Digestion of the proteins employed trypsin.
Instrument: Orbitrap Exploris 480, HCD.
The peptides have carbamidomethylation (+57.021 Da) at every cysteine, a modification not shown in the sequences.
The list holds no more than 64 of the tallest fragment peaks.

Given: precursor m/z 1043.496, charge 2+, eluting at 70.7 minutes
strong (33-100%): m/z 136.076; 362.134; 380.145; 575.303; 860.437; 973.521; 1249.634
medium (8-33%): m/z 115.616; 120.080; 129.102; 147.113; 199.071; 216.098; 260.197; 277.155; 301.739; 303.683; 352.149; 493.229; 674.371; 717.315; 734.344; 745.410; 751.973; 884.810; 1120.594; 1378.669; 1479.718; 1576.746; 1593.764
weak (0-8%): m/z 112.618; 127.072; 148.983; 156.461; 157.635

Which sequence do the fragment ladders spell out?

Precursor: m/z 1043.496; charge: 2+; neutral mass: 2084.977 Da.

y ions, from the C-terminus, starting at water plus a proton (19.018):
y1 147.113: +128.095 = K
y2 260.197: +113.084 = L/I
y(n) 575.303: +315.106 = possibly E + W
y(n) 674.371: +99.068 = V
y(n) 745.410: +71.039 = A
y(n) 860.437: +115.027 = D
y(n) 973.521: +113.084 = L/I
y(n) 1120.594: +147.073 = F
y(n) 1249.634: +129.040 = E
y(n) 1378.669: +129.035 = E
y(n) 1479.718: +101.049 = T
y(n) 1593.764: +114.046 = N
What is left from the last y ion to MH+: 492.22 = a gap (residues unknown)

We read the b series from the N-terminus, starting from a proton (1.007):
b(n) 380.145: +379.138 = a gap (residues unknown)
b(n) 493.229: +113.084 = L/I

These singly charged ions give only part of the sequence: (379.138 Da)LNTEEFLDAV(315.106 Da)LK. Read L as L or I.

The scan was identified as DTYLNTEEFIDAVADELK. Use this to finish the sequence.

379.138 = DTY (calculated 379.138)
315.106 = ADE (calculated 315.107)
Its calculated mass is 2084.979 Da, and the precursor gives 2084.977.

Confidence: confident
Assigned peaks: y1 at 147.113; y2 at 260.197; y5 at 575.303; y6 at 674.371; y7 at 745.410; y8 at 860.437; y9 at 973.521; y10 at 1120.594; y11 at 1249.634; y12 at 1378.669; y13 at 1479.718; y14 at 1593.764; b3 at 380.145; b4 at 493.229; y1-H2O at 129.102; y14-NH3 at 1576.746; b2-H2O at 199.071; b3-H2O at 362.134; a3 at 352.149; int NT at 216.098; int YL at 277.155; imm. F at 120.080; imm. Y at 136.076